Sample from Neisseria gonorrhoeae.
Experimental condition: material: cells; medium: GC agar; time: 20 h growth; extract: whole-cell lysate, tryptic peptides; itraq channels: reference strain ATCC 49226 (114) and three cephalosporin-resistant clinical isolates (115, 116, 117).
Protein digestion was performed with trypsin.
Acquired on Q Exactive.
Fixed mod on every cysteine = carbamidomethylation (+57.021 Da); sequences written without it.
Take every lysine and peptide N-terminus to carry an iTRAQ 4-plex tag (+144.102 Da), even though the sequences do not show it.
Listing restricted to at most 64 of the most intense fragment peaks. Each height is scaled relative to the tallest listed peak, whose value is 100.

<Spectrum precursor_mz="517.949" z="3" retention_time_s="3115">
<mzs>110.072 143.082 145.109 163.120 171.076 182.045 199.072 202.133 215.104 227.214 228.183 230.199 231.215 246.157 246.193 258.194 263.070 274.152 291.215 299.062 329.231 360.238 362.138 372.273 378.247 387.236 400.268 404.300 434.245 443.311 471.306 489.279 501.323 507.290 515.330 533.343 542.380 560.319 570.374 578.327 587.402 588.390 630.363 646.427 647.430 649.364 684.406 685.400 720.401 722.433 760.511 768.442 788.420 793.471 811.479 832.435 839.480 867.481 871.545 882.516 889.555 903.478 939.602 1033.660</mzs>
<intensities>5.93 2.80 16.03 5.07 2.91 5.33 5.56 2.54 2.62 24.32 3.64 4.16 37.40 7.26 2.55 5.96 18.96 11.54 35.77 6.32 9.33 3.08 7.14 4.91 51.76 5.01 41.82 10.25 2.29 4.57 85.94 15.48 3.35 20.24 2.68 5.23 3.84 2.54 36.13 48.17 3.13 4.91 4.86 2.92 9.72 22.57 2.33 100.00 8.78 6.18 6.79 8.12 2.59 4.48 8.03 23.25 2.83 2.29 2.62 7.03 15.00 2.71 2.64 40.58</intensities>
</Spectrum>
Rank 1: LAAAVDM[+15.9949]AAAESK
How sure: very high, 99%
Also possible: none
Chemical formula: C60[13C]6H114N16[15N]2O22S; Cleavages seen: 12 of 12; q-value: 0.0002; Protein's organism: Neisseria gonorrhoeae; Measured neutral mass: 1550.825 Da; Order not fixed by the main ion series: none
What each peak is:
143.082,int(AA)
145.109,cleaved tag
215.104,int(VD)
230.199,a1
258.194,b1
263.070,int(DM[+15.9949])
291.215,y1
329.231,b2
360.238,y2-H2O
362.138,int(VDM[+15.9949])
372.273,a3
378.247,y2
400.268,b3
443.311,a4
471.306,b4
489.279,y3-H2O
507.290,y3
542.380,a5
560.319,y4-H2O
570.374,b5
578.327,y4
649.364,y5
685.400,b6
720.401,y6
768.442,b7-CH4SO
832.435,b7
839.480,b8-CH4SO
903.478,b8